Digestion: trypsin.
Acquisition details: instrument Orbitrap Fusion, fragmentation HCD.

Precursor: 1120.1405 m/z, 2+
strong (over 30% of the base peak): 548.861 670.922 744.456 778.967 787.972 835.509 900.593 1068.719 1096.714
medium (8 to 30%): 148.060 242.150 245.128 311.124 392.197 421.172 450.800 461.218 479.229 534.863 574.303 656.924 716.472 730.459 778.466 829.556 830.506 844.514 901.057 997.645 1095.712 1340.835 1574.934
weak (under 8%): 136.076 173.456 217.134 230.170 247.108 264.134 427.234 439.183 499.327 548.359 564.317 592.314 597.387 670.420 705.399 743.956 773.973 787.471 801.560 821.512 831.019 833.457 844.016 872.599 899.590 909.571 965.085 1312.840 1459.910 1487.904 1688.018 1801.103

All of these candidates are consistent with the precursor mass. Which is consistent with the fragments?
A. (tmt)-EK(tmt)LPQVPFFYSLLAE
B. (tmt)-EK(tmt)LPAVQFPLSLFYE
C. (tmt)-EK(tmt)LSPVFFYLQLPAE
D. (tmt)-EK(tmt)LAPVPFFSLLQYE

D
Matched b and y ions by option: 3 for A, 7 for B, 4 for C and 20 for D.

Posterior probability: 99%
Peak identities: b6 = 1096.714; b10^2 = 787.972; b10-H2O^2 = 778.967; b4 = 900.593; b9^2 = 744.456; b8^2 = 670.922; b11-H2O^2 = 835.509; a6 = 1068.719; b11^2 = 844.514; b3 = 829.556; y3-H2O = 421.172; b2 = 716.472; int(PF) = 245.128; b8 = 1340.835; b12^2 = 901.057; int(PFFS) = 479.229; int(LQ) = 242.150; b5 = 997.645; y2 = 311.124; int(PFF) = 392.197; b10 = 1574.934; y1 = 148.060; b11 = 1688.018; a3 = 801.560; b9 = 1487.904; b13^2 = 965.085; int(PFFSL) = 592.314; b7^2 = 597.387; int(PFFSLL) = 705.399; int(PF-CO) = 217.134; a4 = 872.599; b12 = 1801.103; a8 = 1312.840; tag ion = 230.170; Y immonium = 136.076; a9 = 1459.910; y3 = 439.183